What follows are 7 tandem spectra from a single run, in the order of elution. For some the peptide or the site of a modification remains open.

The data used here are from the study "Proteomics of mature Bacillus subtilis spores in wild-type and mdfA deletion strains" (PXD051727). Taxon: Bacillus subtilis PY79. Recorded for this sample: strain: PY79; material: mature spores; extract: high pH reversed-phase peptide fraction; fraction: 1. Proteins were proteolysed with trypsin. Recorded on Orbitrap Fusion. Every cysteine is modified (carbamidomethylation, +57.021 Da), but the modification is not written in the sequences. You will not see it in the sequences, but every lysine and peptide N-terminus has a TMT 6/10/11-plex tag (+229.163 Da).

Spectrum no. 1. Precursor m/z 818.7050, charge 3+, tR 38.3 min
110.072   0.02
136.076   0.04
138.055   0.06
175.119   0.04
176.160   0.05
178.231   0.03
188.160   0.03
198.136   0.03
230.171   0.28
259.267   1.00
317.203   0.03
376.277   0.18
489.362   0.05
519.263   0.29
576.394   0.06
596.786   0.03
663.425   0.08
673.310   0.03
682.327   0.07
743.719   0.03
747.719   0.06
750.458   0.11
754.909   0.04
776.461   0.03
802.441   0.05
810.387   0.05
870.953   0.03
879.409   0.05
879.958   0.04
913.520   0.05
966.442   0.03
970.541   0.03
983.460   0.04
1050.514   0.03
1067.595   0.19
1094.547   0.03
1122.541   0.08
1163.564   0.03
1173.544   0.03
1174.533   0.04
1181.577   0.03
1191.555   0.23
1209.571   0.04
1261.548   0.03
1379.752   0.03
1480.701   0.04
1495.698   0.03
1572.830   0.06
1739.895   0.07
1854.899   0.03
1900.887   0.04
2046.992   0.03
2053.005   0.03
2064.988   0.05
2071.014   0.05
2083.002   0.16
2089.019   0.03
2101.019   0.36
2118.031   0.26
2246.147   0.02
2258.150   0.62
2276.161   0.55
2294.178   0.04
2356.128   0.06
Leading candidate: SSDYQS(+79.97)SRS(+79.97)PGYSSSIK
Estimated confidence: 90%
Lower-ranked matches: SSDYQSS(+79.97)RS(+79.97)PGYSSSIK [5%]
Molecular formula: C92[13C]8H160N24[15N]2O41P2; Source protein: Spore coat protein B (cotB, P07789); Residues: 338-354; Residues the ladder does not order: S2-D3, S6-S9
Ions assigned (top candidate):
ion	m/z
y1 +K	376.277
y2 +I	489.362
y3 +S	576.394
y4 +S	663.425
y5 +S	750.458
y6 +Y	913.520
y7 +G	970.541
y8 +P	1067.595
b1 +S	317.203
b3 +SD	519.263
b4 +Y	682.327
b5 +Q	810.387
y11-98	1379.752
b6-98	879.409
b7-98	966.442
b8-98	1122.541
immonium Y	136.076
intact tag	230.171

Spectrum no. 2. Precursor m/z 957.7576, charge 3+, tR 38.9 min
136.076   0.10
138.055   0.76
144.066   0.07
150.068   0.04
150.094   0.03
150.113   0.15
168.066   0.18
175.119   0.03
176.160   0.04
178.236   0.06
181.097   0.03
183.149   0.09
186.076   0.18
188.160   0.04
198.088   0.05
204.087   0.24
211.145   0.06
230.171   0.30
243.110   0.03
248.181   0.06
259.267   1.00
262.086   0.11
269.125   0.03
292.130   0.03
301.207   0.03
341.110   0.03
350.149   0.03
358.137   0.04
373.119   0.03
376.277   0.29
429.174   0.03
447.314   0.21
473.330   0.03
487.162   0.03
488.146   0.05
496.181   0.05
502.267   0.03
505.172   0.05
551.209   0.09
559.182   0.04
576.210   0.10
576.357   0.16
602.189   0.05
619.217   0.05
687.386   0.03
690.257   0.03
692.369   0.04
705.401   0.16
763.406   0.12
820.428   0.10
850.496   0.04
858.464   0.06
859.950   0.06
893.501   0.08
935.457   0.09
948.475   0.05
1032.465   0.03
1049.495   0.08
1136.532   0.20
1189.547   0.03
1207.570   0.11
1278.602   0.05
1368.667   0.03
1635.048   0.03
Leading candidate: unassigned

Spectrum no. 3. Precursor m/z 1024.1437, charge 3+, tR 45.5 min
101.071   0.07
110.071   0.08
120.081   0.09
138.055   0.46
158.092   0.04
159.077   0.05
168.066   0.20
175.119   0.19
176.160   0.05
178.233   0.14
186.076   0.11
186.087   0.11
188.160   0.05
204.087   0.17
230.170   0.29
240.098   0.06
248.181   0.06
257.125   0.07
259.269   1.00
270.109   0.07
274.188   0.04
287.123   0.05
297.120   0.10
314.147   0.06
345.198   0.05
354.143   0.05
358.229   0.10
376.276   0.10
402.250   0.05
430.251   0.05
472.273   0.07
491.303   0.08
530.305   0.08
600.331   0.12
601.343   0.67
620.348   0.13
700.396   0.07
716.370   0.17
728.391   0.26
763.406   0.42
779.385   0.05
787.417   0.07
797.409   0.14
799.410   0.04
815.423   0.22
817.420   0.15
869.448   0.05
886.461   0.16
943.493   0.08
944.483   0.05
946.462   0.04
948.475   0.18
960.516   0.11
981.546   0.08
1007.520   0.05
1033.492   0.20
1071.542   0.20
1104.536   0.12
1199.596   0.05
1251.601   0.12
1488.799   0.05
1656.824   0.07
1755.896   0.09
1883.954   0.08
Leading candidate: no reliable match
Several fragments fit a peptide of similar m/z: QNQQSAGQQGQFGTEFASETDAQQVR (3+), giving y1 175.119, y2 274.188, b2 472.273, y4 530.305, b3 600.331, y5 601.343, y6 716.370, b4 728.391, b5 815.423, y7 817.420, b6 886.461, y8 946.462, y9 1033.492, b8 1071.542, b9 1199.596, y11 1251.601

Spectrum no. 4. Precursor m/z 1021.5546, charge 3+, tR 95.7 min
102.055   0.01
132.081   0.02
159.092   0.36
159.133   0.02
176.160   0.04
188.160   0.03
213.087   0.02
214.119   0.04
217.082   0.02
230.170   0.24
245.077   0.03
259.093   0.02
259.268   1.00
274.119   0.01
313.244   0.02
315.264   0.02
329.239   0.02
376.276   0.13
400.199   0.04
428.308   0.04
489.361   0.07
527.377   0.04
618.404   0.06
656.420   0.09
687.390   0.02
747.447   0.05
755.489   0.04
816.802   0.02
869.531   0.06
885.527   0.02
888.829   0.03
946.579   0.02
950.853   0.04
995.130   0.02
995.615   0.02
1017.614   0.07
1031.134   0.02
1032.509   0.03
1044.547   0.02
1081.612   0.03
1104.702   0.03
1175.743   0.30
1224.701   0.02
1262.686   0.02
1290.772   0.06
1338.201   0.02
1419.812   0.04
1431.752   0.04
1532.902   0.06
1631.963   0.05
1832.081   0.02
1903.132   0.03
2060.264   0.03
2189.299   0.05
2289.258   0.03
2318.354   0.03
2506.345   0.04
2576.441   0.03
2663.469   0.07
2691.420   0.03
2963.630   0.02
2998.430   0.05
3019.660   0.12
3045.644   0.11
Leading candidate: unknown

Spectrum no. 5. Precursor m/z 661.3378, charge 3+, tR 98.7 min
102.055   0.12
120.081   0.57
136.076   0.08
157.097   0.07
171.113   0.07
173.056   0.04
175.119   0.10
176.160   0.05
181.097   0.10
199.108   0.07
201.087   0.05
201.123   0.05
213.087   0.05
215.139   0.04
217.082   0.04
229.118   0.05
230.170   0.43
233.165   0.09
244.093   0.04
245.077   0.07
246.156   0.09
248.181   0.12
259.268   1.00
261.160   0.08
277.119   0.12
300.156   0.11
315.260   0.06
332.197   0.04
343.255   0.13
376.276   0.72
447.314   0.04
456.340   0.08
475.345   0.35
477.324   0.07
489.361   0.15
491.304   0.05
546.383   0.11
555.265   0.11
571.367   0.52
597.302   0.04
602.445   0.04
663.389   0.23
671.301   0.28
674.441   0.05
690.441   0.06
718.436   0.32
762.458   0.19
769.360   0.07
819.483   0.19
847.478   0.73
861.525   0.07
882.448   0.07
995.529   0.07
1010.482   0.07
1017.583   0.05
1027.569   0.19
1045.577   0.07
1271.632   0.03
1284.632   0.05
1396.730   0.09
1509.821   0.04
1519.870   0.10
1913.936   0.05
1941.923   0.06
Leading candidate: no confident match

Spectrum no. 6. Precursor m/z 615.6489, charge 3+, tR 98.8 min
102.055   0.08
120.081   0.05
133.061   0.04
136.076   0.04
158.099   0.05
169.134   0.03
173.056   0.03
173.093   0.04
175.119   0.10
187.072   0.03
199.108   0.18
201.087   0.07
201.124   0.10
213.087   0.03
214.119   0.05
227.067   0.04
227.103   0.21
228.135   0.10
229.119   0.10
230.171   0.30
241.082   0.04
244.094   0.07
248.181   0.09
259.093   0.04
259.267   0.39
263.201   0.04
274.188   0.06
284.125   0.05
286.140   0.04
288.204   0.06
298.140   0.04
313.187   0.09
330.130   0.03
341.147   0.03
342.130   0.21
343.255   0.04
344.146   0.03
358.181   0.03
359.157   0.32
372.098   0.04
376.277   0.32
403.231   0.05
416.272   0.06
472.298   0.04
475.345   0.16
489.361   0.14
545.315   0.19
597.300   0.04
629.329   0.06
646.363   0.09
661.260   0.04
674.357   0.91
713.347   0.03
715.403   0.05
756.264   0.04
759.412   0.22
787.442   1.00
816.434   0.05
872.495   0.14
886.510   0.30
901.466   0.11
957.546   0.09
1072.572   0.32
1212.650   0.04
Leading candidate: unassigned

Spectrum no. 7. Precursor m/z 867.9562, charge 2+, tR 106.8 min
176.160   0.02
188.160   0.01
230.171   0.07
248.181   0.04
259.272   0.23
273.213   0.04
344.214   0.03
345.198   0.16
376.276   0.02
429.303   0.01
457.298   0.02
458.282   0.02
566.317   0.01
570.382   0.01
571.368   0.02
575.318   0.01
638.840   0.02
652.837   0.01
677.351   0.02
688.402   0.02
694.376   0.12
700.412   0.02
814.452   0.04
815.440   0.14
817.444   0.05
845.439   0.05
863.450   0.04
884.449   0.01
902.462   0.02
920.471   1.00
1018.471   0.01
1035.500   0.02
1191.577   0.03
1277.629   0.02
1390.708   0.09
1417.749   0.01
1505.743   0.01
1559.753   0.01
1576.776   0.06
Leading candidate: DIIGYYEM(+15.99)EK
Estimated confidence: 55%
Ions assigned:
ion	m/z
y1 +K	376.276
y8	1277.629
y9 +I	1390.708
b1 +D	345.198
b2 +I	458.282
b3 +I	571.368
intact tag	230.171